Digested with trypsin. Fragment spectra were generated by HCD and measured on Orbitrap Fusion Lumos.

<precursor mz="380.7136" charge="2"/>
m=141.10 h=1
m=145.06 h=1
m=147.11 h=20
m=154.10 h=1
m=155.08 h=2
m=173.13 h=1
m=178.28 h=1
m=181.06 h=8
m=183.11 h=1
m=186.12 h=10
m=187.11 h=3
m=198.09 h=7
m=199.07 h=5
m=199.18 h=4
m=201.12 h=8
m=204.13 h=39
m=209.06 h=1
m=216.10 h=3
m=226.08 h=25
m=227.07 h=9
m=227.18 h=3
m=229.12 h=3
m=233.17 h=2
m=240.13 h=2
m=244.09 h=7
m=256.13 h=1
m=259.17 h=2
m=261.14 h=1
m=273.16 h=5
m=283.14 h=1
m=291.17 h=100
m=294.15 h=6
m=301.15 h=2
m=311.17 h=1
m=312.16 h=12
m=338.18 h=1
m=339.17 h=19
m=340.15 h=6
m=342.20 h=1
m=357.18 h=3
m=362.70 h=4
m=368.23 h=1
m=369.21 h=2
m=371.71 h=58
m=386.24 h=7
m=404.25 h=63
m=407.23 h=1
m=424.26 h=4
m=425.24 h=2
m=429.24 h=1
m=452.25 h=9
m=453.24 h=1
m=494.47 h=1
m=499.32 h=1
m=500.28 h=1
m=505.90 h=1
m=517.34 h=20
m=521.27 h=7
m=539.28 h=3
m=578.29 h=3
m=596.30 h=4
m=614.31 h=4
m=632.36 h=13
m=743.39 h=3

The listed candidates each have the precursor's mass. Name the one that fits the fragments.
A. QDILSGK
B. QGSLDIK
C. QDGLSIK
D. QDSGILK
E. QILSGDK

A
Matched ions (b and y): 10 for A, 3 for B, 6 for C, 6 for D and 3 for E.

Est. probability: 0.99
Assigned peaks:
147.11: y1
204.13: y2
291.17: y3
404.25: y4
517.34: y5
259.17: y5(2+)
632.36: y6
244.09: b2
357.18: b3
614.31: b6
186.12: y2-H2O
187.11: y2-NH3
273.16: y3-H2O
386.24: y4-H2O
499.32: y5-H2O
226.08: b2-H2O
227.07: b2-NH3
339.17: b3-H2O
340.15: b3-NH3
452.25: b4-H2O
453.24: b4-NH3
539.28: b5-H2O
596.30: b6-H2O
216.10: a2
371.71: precursor-H2O(2+)
145.06: internal SG
173.13: internal LS-CO
183.11: internal LS-H2O
199.18: internal IL-CO
201.12: internal LS
227.18: internal IL
229.12: internal DI
342.20: internal DIL